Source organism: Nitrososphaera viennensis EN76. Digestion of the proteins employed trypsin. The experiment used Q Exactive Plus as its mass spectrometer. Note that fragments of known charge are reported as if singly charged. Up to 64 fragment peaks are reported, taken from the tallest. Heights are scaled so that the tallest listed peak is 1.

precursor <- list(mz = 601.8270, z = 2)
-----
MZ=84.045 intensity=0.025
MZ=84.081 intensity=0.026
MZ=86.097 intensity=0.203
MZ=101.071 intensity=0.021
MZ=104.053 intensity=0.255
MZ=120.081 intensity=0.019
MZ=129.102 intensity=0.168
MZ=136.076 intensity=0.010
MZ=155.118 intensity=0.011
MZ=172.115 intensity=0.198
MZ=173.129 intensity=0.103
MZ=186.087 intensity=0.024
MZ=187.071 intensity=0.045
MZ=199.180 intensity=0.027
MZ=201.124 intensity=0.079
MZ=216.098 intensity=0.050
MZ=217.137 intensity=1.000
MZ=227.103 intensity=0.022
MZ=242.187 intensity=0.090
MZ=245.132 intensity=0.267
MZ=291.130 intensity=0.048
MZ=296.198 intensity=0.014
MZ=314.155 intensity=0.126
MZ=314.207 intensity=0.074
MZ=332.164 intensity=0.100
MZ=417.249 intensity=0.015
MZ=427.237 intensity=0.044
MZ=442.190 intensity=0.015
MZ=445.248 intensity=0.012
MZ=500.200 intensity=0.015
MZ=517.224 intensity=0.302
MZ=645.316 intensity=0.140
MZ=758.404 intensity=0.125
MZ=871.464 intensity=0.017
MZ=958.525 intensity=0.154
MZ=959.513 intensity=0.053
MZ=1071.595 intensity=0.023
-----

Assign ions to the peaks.
84.045 [imm. E-H2O]; 84.081 [imm. K-NH3]; 86.097 [imm. L/I]; 101.071 [imm. Q]; 104.053 [imm. M]; 173.129 [internal LS-CO]; 186.087 [y2-H2O]; 187.071 [y2-NH3]; 201.124 [internal LS]; 216.098 [internal SQ]; 217.137 [a2]; 227.103 [internal PE]; 242.187 [internal LK]; 245.132 [b2]; 291.130 [y3]; 296.198 [internal LSI-H2O]; 314.155 [b3-H2O]; 314.207 [internal LSI]; 332.164 [b3]; 427.237 [b4-H2O]; 442.190 [internal PESQ]; 445.248 [b4]; 500.200 [y5-NH3]; 517.224 [y5]; 645.316 [y6]; 758.404 [y7]; 958.525 [y9]; 1071.595 [y10]

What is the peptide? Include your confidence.
MLSILKPESQG (prob. 0.99)

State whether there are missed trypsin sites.
No.

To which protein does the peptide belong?
DNA-directed RNA polymerase subunit Rpo4 (rpoF, A0A060HPQ3), residues 100 to 110.

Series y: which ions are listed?
y3, y5, y6, y7, y9 and y10.